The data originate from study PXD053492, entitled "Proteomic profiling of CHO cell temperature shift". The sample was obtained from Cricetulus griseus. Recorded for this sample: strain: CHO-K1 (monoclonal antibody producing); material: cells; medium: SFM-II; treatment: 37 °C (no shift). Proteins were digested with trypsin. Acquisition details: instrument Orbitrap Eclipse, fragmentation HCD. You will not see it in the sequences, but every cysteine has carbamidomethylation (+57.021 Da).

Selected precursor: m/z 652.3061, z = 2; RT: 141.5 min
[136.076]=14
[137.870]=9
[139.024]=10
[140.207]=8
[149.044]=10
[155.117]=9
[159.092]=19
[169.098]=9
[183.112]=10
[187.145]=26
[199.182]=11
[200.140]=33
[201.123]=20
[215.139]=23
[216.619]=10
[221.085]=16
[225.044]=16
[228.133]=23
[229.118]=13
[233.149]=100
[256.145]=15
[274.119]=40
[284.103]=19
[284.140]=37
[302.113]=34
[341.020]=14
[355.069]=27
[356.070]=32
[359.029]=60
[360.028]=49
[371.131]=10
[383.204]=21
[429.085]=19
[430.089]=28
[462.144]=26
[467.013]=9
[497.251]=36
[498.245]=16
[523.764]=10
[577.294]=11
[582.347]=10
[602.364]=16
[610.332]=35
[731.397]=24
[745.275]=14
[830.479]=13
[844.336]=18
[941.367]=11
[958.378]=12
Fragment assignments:
ion	m/z
y2	233.149
a2	274.119
int(PWVN)	497.251
int(PWVNI)	610.332
b2	302.113
b3	462.144
y2-H2O	215.139
int(PWV)	383.204
b2-H2O	284.103
Imm-W	159.092
b6	844.336
b5	745.275
b7	958.378
b7-NH3	941.367
Best match: DWCPWVNITL
Confidence: firm
Competing matches: none close
Calculated monoisotopic mass: 1302.6067 Da
Precursor error: -6.9 ppm
Matched intensity: 39%
Bond coverage: 6 of 9
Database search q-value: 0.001
Neutral mass: 1302.598 Da
Termini: one end was not made by the enzyme